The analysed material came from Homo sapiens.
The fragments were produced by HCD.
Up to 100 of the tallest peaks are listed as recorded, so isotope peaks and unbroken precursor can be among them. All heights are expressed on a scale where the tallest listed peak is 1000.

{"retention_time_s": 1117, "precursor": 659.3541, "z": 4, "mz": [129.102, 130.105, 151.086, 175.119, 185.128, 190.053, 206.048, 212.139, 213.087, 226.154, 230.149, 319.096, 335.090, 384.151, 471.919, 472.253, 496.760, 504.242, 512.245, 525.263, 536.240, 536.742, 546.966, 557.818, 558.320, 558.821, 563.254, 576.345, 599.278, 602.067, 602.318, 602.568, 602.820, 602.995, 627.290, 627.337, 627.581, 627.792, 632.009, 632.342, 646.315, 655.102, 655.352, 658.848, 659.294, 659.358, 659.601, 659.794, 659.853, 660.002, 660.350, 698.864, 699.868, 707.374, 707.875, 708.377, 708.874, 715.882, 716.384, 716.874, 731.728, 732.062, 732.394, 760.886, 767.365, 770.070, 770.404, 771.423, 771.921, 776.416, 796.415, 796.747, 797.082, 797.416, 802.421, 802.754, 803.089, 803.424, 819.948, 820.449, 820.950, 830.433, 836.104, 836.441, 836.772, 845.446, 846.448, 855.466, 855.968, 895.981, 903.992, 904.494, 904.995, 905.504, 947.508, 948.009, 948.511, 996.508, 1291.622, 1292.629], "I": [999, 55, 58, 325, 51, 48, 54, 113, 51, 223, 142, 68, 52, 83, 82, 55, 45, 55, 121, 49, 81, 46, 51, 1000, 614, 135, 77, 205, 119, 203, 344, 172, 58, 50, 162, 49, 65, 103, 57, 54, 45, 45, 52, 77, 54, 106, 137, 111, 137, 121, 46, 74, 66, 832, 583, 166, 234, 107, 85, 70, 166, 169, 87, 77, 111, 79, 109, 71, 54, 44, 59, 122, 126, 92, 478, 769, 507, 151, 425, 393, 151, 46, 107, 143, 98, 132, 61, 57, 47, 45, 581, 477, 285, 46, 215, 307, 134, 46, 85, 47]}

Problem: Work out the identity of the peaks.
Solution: 175.119 is y1, 212.139 is b2-H2O, 213.087 is PD internal, 226.154 is PK internal, 230.149 is b2, 384.151 is PDGN internal, 471.919 is y13+++, 472.253 is SDLR internal, 512.245 is PDGNK internal, 525.263 is PKPSD internal, 546.966 is y15+++, 557.818 is y10++, 558.320 is y10++ 13C, 558.821 is y10++ 13C2, 576.345 is y5, 599.278 is PDGNKS internal, 602.067 is y23++++, 602.318 is y23++++ 13C, 602.568 is y23++++ 13C2, 602.820 is y23++++ 13C3, 602.995 is y17+++, 632.009 is y18+++, 632.342 is y18+++ 13C, 655.102 is precursor-NH3++++, 655.352 is precursor-NH3++++ 13C, 698.864 is y13-NH3++, 707.374 is y13++, 707.875 is y13++ 13C, 708.377 is y13++ 13C2, 708.874 is y13++ 13C3, 731.728 is y21+++, 732.062 is y21+++ 13C, 732.394 is y21+++ 13C2, 760.886 is b15++, 770.070 is y22+++, 770.404 is y22+++ 13C, 771.423 is y14++, 771.921 is y14++ 13C, 802.421 is y23+++, 802.754 is y23+++ 13C, 803.089 is y23+++ 13C2, 803.424 is y23+++ 13C3, 819.948 is y15++, 820.449 is y15++ 13C, 820.950 is y15++ 13C2, 836.104 is y24+++, 836.441 is y24+++ 13C, 836.772 is y24+++ 13C2, 845.446 is y8, 846.448 is y8 13C, 855.466 is y16++, 855.968 is y16++ 13C, 903.992 is y17++, 904.494 is y17++ 13C, 904.995 is y17++ 13C2, 905.504 is y17++ 13C3, 947.508 is y18++, 948.009 is y18++ 13C, 948.511 is y18++ 13C2, 996.508 is b10

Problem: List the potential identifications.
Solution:
  KTPDGNKSPAPKPSDLRPGDVSSKR (confident)